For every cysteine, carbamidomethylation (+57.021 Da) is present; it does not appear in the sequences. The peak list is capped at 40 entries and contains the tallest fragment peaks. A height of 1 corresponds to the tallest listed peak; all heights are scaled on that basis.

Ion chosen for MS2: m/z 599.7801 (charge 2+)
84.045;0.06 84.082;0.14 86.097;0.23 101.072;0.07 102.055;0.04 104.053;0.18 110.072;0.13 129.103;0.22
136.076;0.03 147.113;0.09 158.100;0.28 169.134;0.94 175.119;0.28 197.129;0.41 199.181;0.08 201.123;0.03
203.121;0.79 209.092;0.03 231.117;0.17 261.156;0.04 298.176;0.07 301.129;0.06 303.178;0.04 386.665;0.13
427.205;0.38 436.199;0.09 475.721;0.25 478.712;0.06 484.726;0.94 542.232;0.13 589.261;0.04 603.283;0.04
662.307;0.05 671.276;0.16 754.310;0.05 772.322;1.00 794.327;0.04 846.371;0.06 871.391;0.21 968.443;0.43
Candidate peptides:
- MVPVTEDHDR, firm
Modifications: none; Formula: C49H79N15O18S; Precursor mass error: +0.7 ppm; Share of listed intensity explained: 81%; Bond coverage: 7 of 9; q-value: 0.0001; From protein: Biliverdin reductase B (BLVRB, A0A671VDX8); Neutral mass: 1197.546 Da
Explained peaks: 84.045: Imm-E-H2O, 102.055: Imm-E, 104.053: Imm-M, 110.072: Imm-H, 169.134: internal VP-CO, 175.119: y(1), 197.129: internal VP, 201.123: internal VT, 203.121: a(2), 231.117: b(2), 298.176: internal PVT, 386.665: y(6)^2, 427.205: y(3), 436.199: y(7)^2, 475.721: y(8)-H2O^2, 484.726: y(8)^2, 542.232: y(4), 671.276: y(5), 754.310: y(6)-H2O, 772.322: y(6), 871.391: y(7), 968.443: y(8)

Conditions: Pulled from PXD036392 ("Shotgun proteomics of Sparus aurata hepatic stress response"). Source organism: Sparus aurata. Proteins were digested with trypsin. Analysis was carried out on Q Exactive.